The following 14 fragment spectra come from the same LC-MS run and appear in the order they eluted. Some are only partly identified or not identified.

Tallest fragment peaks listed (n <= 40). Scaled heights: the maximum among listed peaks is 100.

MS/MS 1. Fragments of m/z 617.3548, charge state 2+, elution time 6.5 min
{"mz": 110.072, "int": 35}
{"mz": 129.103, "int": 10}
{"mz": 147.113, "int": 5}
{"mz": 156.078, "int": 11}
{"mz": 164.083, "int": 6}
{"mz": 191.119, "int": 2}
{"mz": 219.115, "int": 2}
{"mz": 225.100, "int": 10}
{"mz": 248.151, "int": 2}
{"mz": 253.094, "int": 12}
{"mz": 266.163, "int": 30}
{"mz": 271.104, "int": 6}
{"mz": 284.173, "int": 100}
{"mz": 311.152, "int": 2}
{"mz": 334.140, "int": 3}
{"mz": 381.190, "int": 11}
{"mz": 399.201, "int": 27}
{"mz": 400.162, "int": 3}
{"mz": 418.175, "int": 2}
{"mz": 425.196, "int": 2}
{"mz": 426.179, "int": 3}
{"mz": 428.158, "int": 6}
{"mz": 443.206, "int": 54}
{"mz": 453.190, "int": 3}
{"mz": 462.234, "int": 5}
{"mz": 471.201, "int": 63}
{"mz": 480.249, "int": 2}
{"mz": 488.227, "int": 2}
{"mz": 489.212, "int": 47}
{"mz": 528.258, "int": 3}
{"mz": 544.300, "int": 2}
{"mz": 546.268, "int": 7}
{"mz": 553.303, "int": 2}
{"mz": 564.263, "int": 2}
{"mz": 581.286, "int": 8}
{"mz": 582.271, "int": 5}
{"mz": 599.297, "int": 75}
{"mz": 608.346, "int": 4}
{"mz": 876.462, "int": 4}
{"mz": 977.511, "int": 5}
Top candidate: KKTPDRVFDK (0.90)
Modifications: none
Theoretical neutral mass: 1232.6877 Da
Backbone bonds with an ion: 4 of 9
Ion assignments:
129.103 → y1-18
147.113 → y1
480.249 → y8-18^2
544.300 → b9^2
553.303 → y9^2
608.346 → precursor-18^2
876.462 → y7
977.511 → y8

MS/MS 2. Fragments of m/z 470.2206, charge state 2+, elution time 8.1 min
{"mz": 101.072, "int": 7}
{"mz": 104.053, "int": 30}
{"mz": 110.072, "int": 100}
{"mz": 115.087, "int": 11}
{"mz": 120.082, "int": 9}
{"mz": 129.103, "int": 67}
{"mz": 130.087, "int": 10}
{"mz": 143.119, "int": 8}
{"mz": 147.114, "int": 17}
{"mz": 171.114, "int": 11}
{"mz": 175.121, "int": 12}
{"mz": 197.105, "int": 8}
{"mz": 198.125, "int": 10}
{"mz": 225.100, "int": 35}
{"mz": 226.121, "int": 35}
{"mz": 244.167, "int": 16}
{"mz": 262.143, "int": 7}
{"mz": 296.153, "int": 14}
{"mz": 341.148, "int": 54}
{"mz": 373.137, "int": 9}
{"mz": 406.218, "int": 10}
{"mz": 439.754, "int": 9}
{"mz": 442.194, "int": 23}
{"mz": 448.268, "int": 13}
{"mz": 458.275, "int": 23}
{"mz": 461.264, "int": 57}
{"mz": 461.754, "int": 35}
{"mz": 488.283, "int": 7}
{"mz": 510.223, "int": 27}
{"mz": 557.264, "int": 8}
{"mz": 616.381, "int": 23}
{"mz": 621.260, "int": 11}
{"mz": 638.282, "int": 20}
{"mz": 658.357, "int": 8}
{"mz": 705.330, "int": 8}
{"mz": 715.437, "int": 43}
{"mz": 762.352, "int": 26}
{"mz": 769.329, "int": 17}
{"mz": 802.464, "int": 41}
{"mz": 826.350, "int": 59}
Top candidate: LGMQTM(ox)DK (0.99)
Modifications: oxidation on M6
Theoretical neutral mass: 938.4201 Da
Backbone bonds with an ion: 6 of 7
Species: Acididesulfobacillus acetoxydans
Ion assignments:
101.072 → imm. Q
104.053 → imm. M
129.103 → y1-18
130.087 → y1-17
143.119 → a2
147.114 → y1
171.114 → b2
262.143 → y2
510.223 → y4
621.260 → y5-17
638.282 → y5
705.330 → y6-64
762.352 → y7-64
769.329 → y6
826.350 → y7

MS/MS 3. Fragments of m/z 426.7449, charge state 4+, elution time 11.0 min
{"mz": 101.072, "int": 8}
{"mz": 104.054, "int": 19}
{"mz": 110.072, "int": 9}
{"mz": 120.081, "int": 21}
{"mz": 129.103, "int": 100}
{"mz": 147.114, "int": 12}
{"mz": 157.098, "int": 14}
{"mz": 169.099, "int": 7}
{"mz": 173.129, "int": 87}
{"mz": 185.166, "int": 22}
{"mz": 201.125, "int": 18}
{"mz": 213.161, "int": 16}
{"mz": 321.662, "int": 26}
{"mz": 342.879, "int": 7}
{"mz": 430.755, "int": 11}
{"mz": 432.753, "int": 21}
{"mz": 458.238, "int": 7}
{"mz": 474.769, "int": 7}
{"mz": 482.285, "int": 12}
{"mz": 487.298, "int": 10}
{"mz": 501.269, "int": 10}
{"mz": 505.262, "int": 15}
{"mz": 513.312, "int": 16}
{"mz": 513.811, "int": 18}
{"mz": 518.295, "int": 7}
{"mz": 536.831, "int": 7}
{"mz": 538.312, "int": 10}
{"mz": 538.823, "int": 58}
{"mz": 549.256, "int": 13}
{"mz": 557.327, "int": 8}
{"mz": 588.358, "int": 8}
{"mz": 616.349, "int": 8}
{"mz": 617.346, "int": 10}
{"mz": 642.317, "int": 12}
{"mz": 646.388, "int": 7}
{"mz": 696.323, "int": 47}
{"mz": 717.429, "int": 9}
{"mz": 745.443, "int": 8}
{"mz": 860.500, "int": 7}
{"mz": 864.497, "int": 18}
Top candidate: KGDTVMVITGKDVGRK (0.90)
Modifications: none
Theoretical neutral mass: 1702.9400 Da
Backbone bonds with an ion: 5 of 15
Species: Acididesulfobacillus acetoxydans
Ion assignments:
104.054 → imm. M
129.103 → y1-18
147.114 → y1
169.099 → b2-17
430.755 → y8^2
487.298 → y9^2
501.269 → b5
536.831 → y10^2
860.500 → y8

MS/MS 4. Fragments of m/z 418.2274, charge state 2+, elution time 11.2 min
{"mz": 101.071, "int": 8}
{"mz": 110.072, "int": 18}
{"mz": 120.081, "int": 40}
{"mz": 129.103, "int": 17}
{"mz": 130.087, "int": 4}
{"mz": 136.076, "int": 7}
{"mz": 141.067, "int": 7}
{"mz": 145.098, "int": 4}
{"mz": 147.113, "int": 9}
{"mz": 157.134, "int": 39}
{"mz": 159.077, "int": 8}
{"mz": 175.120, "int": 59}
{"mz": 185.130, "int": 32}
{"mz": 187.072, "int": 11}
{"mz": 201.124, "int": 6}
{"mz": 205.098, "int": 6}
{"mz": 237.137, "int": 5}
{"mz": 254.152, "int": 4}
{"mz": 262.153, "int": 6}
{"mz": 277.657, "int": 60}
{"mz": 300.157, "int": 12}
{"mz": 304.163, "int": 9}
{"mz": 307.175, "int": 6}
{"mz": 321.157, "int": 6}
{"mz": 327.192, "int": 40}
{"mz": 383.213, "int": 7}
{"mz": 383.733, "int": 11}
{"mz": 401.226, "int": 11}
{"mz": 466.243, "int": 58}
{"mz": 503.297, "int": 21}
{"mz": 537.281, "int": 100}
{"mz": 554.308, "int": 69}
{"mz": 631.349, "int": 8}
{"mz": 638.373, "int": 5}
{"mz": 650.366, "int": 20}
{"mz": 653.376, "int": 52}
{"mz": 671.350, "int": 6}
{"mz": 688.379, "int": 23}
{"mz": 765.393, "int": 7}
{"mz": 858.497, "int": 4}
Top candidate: FGQGALSR (0.99)
Modifications: none
Theoretical neutral mass: 834.4348 Da
Backbone bonds with an ion: 5 of 7
Species: Acididesulfobacillus acetoxydans
Ion assignments:
101.071 → imm. Q
120.081 → imm. F
175.120 → y1
205.098 → b2
262.153 → y2
307.175 → y6-18^2
503.297 → y5
631.349 → y6
671.350 → y7-17
688.379 → y7
Apparently also in the isolation window: ADIAGAYR, charge 2, m/z 418.72; its peaks: b2 187.072, b3 300.157, y4 466.243, y5 537.281, y6 650.366, y7 765.393

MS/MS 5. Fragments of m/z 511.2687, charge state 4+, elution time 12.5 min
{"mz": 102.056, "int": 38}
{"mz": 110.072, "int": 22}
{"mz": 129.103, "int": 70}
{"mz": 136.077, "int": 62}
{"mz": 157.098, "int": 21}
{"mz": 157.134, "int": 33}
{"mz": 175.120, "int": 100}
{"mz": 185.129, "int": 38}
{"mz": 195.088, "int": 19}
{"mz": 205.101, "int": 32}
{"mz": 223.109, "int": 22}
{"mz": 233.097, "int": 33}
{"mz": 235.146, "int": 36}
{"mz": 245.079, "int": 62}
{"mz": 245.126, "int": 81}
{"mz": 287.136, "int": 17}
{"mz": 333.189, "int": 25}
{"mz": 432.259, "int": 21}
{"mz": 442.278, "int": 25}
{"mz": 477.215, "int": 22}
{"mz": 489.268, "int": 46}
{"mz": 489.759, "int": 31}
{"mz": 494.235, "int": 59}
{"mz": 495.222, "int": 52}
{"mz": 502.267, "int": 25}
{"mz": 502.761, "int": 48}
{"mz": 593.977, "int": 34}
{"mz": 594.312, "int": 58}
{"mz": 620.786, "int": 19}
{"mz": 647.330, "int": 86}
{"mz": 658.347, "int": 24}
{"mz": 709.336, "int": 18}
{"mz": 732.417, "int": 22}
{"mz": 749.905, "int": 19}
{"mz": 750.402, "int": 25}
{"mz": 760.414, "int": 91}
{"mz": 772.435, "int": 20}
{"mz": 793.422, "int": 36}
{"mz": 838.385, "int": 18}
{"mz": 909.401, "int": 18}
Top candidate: YVGHSPDRQEALEKVTGR (0.90)
Modifications: none
Theoretical neutral mass: 2041.0341 Da
Backbone bonds with an ion: 7 of 17
Species: Acididesulfobacillus acetoxydans
Ion assignments:
102.056 → imm. E
110.072 → imm. H
136.077 → imm. Y
175.120 → y1
235.146 → a2
333.189 → y3
432.259 → y4
593.977 → y16^3
594.312 → y16^3 M+1
620.786 → b11^2
749.905 → y13^2
750.402 → y13^2 M+1
793.422 → y14^2

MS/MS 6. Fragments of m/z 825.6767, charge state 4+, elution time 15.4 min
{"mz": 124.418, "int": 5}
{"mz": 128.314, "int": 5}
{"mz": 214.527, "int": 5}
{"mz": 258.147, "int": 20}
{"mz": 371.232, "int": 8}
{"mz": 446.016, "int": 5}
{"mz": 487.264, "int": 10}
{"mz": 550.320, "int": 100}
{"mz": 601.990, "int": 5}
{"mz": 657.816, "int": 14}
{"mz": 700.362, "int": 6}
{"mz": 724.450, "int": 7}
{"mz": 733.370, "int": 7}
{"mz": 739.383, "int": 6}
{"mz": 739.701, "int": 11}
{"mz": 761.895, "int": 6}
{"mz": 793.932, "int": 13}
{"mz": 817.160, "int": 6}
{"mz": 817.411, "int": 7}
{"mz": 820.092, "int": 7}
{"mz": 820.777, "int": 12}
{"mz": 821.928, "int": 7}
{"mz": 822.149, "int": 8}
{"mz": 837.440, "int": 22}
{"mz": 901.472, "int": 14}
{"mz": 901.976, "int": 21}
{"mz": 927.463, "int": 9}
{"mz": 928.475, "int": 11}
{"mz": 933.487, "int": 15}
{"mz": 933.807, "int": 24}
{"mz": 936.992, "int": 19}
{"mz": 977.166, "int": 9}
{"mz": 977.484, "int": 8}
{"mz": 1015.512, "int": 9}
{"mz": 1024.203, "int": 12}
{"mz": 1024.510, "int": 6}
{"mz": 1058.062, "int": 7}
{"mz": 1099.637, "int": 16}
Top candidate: TETDGRPELSVEIAQSGQSGRKDGSKVPAGSR (0.60)
Ion assignments:
487.264 → y5
657.816 → b12^2
793.932 → y16^2
837.440 → y17^2
901.472 → y18^2
901.976 → y18^2 M+1
928.475 → y19-17^2
936.992 → y19^2
1058.062 → y21^2

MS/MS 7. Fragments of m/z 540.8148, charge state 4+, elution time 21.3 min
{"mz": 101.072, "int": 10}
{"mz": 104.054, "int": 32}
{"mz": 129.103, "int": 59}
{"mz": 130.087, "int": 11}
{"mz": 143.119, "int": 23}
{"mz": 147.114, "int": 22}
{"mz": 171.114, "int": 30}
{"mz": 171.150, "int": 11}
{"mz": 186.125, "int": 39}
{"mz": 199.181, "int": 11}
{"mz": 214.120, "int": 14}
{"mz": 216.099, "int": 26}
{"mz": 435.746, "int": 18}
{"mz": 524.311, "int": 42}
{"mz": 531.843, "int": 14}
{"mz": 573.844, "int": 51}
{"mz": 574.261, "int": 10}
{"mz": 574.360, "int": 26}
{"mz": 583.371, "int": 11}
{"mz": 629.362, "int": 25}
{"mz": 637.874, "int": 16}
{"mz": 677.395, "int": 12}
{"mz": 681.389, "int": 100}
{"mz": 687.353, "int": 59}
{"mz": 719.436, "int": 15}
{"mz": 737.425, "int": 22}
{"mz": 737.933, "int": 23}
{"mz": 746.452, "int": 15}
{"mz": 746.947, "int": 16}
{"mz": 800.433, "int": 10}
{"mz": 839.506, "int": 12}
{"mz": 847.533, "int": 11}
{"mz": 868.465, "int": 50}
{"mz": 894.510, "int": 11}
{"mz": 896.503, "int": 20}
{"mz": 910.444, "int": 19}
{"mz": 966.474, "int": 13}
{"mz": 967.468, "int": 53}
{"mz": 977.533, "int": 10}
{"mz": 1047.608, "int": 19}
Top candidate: VAVVDGQGGGIGKHIVEQLRK (0.60)
Ion assignments:
101.072 → imm. Q
129.103 → y1-18
130.087 → y1-17
143.119 → a2
147.114 → y1
171.114 → b2
737.425 → y14-18^2
737.933 → y14-17^2
746.452 → y14^2
746.947 → y14^2 M+1
800.433 → b17-17^2
896.503 → y17^2

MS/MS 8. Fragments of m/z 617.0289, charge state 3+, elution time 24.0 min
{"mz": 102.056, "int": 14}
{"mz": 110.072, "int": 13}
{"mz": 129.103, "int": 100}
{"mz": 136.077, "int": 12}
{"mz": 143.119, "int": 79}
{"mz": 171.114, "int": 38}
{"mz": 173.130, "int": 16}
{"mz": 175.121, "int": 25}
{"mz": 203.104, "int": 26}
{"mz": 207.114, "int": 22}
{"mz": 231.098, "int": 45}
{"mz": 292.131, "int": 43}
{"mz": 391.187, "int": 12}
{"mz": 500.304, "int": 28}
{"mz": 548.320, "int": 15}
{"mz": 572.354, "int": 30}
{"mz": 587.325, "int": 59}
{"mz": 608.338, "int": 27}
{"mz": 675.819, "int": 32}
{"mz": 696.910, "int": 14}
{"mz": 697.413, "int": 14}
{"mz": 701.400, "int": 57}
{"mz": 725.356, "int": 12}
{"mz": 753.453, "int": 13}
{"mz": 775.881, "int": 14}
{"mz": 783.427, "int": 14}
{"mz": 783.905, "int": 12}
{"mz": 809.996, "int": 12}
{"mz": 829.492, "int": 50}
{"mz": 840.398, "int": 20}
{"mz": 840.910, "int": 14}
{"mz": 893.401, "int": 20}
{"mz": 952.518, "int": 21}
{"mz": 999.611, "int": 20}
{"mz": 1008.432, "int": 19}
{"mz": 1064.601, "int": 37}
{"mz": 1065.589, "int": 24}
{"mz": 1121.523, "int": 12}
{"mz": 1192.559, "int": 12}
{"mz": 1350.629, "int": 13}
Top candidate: TEILSLKPYAGKPYLR (0.90)
Modifications: none
Theoretical neutral mass: 1848.0509 Da
Backbone bonds with an ion: 6 of 15
Species: Acididesulfobacillus acetoxydans
Ion assignments:
102.056 → imm. E
136.077 → imm. Y
175.121 → y1
203.104 → a2
231.098 → b2
292.131 → YAG internal
548.320 → y4
696.910 → y12^2
697.413 → y12^2 M+1
753.453 → y13^2
809.996 → y14^2
1064.601 → y9
Apparently also in the isolation window: AVETVSAALDGMEGKKDE, charge 3, m/z 617.30; its peaks: b2 171.114, y3 391.187, y10 1121.523, y11 1192.559, y13 1350.629

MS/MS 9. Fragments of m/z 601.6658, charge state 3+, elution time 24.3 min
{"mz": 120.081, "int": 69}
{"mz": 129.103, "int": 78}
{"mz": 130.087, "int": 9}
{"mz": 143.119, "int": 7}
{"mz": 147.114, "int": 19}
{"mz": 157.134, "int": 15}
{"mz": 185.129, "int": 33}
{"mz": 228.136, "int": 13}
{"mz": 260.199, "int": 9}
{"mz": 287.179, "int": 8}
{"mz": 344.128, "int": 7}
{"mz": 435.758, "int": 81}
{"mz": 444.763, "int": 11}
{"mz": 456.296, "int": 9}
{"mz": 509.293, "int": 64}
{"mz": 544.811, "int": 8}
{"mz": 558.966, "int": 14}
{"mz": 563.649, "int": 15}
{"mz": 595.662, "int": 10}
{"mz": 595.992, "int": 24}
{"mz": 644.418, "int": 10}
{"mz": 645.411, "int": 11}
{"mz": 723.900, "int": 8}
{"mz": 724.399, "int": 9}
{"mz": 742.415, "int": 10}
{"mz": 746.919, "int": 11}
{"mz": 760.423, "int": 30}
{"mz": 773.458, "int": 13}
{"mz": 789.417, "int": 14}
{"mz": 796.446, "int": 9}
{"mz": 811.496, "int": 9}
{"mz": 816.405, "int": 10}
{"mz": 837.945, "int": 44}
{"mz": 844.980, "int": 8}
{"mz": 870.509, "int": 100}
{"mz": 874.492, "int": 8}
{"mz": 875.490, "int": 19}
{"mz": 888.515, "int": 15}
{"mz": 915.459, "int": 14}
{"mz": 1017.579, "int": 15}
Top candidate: KPMDVASSVKDATAAALK (0.90)
Modifications: none
Theoretical neutral mass: 1801.9608 Da
Backbone bonds with an ion: 8 of 17
Species: Acididesulfobacillus acetoxydans
Ion assignments:
129.103 → y1-18
130.087 → y1-17
147.114 → y1
157.134 → AL-28 internal
185.129 → AL internal
260.199 → y2
344.128 → PMD internal
435.758 → y9-18^2
444.763 → y9^2
558.966 → y17^3
595.662 → precursor-18^3
595.992 → precursor-17^3
723.900 → y15^2
724.399 → y15^2 M+1
742.415 → y8-18
760.423 → y8
789.417 → y16^2
816.405 → b8
837.945 → y17^2
870.509 → y9-18
888.515 → y9
915.459 → b9

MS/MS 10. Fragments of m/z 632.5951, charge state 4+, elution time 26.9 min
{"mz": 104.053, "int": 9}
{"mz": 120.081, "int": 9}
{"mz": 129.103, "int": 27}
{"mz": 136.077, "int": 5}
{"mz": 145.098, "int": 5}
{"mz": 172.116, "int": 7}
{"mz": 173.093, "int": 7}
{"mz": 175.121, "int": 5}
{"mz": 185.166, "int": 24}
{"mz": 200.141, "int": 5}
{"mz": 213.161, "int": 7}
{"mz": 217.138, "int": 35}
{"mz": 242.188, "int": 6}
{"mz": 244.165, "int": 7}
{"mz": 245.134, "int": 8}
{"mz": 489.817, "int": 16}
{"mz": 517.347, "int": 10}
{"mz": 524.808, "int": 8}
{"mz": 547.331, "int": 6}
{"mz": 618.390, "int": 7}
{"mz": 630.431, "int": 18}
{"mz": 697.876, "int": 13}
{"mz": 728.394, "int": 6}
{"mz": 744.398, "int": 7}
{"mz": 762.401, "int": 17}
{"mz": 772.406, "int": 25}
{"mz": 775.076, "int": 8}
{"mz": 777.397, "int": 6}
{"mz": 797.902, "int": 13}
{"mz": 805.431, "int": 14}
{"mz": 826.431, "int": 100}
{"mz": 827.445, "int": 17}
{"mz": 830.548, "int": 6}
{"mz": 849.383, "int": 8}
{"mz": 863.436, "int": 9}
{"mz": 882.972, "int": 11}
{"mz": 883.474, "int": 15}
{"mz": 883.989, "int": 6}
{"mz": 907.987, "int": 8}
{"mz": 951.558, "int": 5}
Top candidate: IVDQEKYASGDKDFTSILTRIK (0.90)
Modifications: none
Theoretical neutral mass: 2526.3330 Da
Backbone bonds with an ion: 6 of 21
Species: Acididesulfobacillus acetoxydans
Ion assignments:
120.081 → imm. F
129.103 → y1-18
136.077 → imm. Y
185.166 → a2
200.141 → y3-17^2
213.161 → b2
242.188 → y2-18
517.347 → y4
630.431 → y5
772.406 → y20^3
805.431 → y21^3
830.548 → y7
907.987 → y16^2

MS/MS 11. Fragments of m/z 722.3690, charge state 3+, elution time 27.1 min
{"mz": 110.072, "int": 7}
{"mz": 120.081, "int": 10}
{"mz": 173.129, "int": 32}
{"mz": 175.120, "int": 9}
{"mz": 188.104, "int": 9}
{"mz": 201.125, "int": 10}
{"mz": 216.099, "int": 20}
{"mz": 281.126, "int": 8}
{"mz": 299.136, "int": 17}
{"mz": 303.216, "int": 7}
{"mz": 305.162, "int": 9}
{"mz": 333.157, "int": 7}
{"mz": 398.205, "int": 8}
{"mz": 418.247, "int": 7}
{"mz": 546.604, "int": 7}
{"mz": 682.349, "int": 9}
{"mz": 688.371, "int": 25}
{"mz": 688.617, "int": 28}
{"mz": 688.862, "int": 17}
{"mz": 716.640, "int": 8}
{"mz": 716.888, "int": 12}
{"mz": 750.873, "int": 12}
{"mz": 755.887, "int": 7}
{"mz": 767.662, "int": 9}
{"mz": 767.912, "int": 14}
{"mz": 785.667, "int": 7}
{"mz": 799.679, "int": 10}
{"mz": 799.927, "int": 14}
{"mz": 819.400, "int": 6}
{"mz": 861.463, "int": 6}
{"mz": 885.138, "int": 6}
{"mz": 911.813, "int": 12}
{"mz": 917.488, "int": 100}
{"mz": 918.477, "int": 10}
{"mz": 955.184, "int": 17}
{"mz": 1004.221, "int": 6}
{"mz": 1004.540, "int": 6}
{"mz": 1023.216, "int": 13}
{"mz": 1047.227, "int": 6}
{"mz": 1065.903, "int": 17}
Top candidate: TVDPLEFPGYSEKIDGAQAK (0.60)
Ion assignments:
120.081 → imm. F
173.129 → a2
201.125 → b2
682.349 → y13^2
755.887 → y14^2

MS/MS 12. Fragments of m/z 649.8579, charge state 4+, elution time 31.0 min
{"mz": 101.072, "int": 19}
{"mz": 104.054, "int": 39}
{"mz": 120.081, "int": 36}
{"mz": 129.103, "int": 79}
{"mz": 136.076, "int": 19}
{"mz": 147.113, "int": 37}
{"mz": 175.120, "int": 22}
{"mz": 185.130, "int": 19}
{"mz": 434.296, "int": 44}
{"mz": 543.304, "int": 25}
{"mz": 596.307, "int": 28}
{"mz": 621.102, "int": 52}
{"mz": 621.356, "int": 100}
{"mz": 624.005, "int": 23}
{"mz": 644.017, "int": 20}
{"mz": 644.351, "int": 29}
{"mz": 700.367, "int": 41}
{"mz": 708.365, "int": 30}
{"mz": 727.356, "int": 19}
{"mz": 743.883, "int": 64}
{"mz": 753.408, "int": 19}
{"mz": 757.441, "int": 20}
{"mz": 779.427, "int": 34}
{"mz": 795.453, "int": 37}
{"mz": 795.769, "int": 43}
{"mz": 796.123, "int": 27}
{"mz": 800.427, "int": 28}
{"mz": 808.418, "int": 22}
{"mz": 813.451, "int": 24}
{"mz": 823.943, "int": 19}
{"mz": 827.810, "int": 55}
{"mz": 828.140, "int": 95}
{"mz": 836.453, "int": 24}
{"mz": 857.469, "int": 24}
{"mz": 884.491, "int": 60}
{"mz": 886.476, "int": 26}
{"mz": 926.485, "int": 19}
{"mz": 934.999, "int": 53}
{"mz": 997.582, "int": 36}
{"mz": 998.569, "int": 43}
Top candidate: RLEAETLALLANTDSPEEIRNLK (0.90)
Modifications: none
Theoretical neutral mass: 2595.3868 Da
Backbone bonds with an ion: 9 of 22
Species: Acididesulfobacillus acetoxydans
Ion assignments:
129.103 → y1-18
147.113 → y1
543.304 → y9^2
700.367 → b6
708.365 → y12^2
743.883 → y13^2
800.427 → y14^2
813.451 → b7
884.491 → b8
997.582 → b9
998.569 → y8

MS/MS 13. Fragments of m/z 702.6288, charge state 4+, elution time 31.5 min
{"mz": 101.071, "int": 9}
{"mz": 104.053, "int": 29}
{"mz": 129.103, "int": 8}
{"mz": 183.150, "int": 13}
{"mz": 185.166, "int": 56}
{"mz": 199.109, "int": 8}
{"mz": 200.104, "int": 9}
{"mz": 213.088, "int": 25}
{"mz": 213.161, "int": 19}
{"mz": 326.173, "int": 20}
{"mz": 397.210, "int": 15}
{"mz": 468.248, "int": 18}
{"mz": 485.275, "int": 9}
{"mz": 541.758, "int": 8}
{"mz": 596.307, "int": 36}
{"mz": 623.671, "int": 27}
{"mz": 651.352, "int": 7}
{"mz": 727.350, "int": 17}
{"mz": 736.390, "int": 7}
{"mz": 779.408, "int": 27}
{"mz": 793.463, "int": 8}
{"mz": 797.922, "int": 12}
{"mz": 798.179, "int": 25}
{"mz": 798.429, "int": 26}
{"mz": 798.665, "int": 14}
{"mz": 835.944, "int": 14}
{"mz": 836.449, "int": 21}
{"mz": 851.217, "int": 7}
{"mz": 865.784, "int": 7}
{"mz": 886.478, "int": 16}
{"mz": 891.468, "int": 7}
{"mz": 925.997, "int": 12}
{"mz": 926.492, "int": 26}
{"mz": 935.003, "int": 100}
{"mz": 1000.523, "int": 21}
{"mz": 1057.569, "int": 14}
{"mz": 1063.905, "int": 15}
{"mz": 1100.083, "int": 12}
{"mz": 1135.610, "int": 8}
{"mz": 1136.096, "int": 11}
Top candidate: VIPDLAAQMPTISNNGKTYTFELRK (0.90)
Modifications: none
Theoretical neutral mass: 2806.4688 Da
Backbone bonds with an ion: 9 of 24
Species: Acididesulfobacillus acetoxydans
Ion assignments:
101.071 → imm. Q
104.053 → imm. M
129.103 → y1-18
185.166 → a2
199.109 → PT internal
200.104 → AQ internal
213.088 → PD internal
213.161 → b2
326.173 → IPD internal
397.210 → PDLA internal
468.248 → PDLAA internal
596.307 → PDLAAQ internal
623.671 → y16^3
779.408 → y13^2
793.463 → y6
835.944 → y14^2
836.449 → y14^2 M+1
865.784 → y23^3
886.478 → y15^2
925.997 → y16-18^2
926.492 → b18^2
935.003 → y16^2
1000.523 → y17^2
1057.569 → y8

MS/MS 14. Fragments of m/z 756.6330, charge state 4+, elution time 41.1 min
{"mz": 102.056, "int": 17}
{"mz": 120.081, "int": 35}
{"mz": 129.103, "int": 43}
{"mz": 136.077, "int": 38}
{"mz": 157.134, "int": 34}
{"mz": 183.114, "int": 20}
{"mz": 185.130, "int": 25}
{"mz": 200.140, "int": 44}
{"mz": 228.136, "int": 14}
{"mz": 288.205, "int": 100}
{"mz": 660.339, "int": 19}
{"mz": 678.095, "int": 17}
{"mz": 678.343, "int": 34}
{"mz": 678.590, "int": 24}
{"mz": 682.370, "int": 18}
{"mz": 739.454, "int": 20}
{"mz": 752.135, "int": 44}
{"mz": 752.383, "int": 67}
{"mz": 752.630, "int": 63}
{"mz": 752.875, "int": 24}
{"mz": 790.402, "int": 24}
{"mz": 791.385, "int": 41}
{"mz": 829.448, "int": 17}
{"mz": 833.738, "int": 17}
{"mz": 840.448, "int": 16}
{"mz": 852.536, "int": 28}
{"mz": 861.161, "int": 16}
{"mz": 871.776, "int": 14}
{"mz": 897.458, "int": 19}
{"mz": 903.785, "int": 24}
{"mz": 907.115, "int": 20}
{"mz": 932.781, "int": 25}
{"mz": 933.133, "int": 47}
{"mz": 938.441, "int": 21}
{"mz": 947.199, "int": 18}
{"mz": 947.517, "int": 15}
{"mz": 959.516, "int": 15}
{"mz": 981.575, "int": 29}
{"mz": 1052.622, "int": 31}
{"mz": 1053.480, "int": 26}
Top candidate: QVSPLDDEFAKDVSEFGSLDELKADIR (0.90)
Modifications: none
Theoretical neutral mass: 3022.4771 Da
Backbone bonds with an ion: 8 of 26
Species: Acididesulfobacillus acetoxydans
Ion assignments:
102.056 → imm. E
120.081 → imm. F
200.140 → a2
228.136 → b2
288.205 → y2
678.095 → y24^4
678.343 → y24^4 M+1
678.590 → y24^4 M+2
682.370 → y12^2
752.135 → precursor-18^4
752.383 → precursor-17^4
752.630 → precursor-17^4 M+1
752.875 → precursor-17^4 M+2
790.402 → y14^2
833.738 → y22^3
897.458 → y16^2
903.785 → y24^3
932.781 → y25^3
959.516 → y8
Apparently also in the isolation window: AILREVGIEAYDFMQDAAQK, charge 3, m/z 756.72; its peaks: b2 185.130, y6 660.339, b7 739.454, b8 852.536, y8 938.441, b9 981.575, b10 1052.622

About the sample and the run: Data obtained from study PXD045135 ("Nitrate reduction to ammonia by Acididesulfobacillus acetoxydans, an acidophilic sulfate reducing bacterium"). The analysed material came from Acididesulfobacillus acetoxydans. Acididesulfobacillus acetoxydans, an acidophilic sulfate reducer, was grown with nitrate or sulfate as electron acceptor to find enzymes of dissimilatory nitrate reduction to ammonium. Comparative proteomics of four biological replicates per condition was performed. Sample details: strain: DSM 29876; material: cells; medium: anoxic basal medium with glycerol and yeast extract; time: mid-exponential phase; treatment: sulfate as electron acceptor (20 mM sulfate). For digestion, trypsin was used. Tandem mass spectra were obtained on Orbitrap Exploris 480 by means of HCD fragmentation.